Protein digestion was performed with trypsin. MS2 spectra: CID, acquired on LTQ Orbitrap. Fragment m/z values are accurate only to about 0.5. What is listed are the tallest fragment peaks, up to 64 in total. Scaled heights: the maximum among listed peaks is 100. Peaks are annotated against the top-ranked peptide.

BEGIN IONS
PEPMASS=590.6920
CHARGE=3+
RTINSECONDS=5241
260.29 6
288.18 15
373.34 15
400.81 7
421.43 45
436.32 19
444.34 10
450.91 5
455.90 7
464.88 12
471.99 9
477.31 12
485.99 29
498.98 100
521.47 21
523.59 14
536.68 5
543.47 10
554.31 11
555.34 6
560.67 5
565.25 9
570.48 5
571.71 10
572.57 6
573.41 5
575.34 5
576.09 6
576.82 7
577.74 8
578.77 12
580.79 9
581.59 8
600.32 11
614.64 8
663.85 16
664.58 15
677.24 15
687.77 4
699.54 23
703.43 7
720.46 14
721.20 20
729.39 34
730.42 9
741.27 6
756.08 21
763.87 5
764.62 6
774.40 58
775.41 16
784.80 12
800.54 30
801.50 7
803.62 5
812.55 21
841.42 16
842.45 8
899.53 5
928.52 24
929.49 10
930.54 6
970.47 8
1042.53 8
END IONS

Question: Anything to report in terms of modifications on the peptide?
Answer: Nope.

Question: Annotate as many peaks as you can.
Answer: 260.29 y2 | 373.34 y3 | 400.81 y8++ | 436.32 b9++ | 444.34 y4 | 485.99 b10++ | 498.98 y10++ | 521.47 b11++ | 543.47 y5 | 600.32 y6 | 614.64 b13++ | 663.85 b14++ or y14-H2O++ | 699.54 b15++ | 703.43 b7 | 729.39 y7 | 730.42 y7 isotope | 756.08 b16++ | 774.40 b8 | 775.41 b8 isotope | 800.54 y8 | 801.50 y8 isotope | 803.62 b17-H2O++ | 812.55 b17++ | 899.53 y9 | 970.47 b10

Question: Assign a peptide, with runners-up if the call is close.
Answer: ALLKGYGAPVAEGVAILK
ID confidence: confident

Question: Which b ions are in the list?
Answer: b7, b8, b9, b10, b11, b13, b15, b16 and b17.

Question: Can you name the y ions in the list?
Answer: y2, y3, y4, y5, y6, y7, y8, y9 and y10.

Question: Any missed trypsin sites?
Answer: 1 found, after K4.